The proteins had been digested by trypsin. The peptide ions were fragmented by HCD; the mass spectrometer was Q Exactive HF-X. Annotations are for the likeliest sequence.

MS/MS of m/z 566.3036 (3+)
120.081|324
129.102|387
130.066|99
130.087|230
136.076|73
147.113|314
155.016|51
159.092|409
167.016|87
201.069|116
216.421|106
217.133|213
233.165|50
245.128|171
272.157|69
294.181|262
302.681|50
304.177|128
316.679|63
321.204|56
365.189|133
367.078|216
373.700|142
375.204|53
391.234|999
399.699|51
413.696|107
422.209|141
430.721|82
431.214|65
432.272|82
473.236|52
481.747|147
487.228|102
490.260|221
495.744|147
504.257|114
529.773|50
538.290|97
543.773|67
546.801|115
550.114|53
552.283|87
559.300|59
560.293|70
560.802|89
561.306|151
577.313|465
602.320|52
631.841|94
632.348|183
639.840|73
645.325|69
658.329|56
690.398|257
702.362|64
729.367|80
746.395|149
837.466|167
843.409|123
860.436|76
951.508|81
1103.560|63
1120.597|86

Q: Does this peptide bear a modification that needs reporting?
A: No, nothing to report.

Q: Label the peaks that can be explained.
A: {"y3": 391.234, "y4": 577.313, "Imm-W": 159.092, "y1-H2O": 129.102, "Imm-F": 120.081, "y1": 147.113, "y2": 294.181, "y5": 690.398, "y1-NH3": 130.087, "int. PF-CO": 217.133, "b5": 632.348, "int. PF": 245.128, "y6": 837.466, "b6": 746.395, "b8-NH3 2+": 495.744, "b6 2+": 373.700, "b7-NH3 2+": 422.209, "b6-NH3 2+": 365.189, "b2": 304.177, "b7-NH3": 843.409, "b8 2+": 504.257, "b9 2+": 560.802, "b9-NH3 2+": 552.283, "b9": 1120.597, "b7 2+": 430.721, "b3": 432.272, "y7": 951.508, "b6-NH3": 729.367, "b7": 860.436, "b4-H2O 2+": 272.157, "b10-NH3 2+": 645.325, "b11 2+": 702.362, "b5 2+": 316.679, "b9-NH3": 1103.560, "y4-H2O": 559.300, "int. NFL": 375.204}

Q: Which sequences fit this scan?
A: RFKEANNFLWPFK
Confidence in the match: 0.99

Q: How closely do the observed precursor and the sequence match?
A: Calculated m/z: 566.3035; error: +0.2 ppm.

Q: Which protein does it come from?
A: Large ribosomal subunit protein uL30 (Rpl7, P14148), residues 222 to 234.

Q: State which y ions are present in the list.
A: y1, y2, y3, y4, y5, y6 and y7.